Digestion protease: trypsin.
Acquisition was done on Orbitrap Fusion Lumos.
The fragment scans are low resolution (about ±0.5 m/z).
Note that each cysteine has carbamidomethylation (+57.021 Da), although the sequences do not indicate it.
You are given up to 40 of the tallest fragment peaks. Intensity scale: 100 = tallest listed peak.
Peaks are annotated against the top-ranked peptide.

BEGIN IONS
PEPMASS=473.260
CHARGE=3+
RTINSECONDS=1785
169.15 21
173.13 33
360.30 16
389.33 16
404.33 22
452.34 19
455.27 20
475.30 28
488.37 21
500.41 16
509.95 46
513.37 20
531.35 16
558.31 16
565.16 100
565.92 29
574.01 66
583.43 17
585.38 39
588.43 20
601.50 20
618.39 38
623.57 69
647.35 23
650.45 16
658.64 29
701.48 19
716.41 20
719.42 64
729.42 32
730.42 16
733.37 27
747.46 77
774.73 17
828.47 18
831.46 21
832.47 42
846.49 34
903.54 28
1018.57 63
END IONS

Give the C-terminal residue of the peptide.
That is arginine (R).

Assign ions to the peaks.
y4 (531.35), y5 (618.39), y6 (719.42), y6++ (360.30), y7 (832.47), y8 (903.54), y8++ (452.34), y9 (1018.57), y9++ (509.95), y10++ (574.01), y11++ (623.57), b2 (173.13), b11++ (565.16), y4-H2O (513.37)

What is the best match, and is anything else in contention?
1) TAVQDALTSIKDR | 99%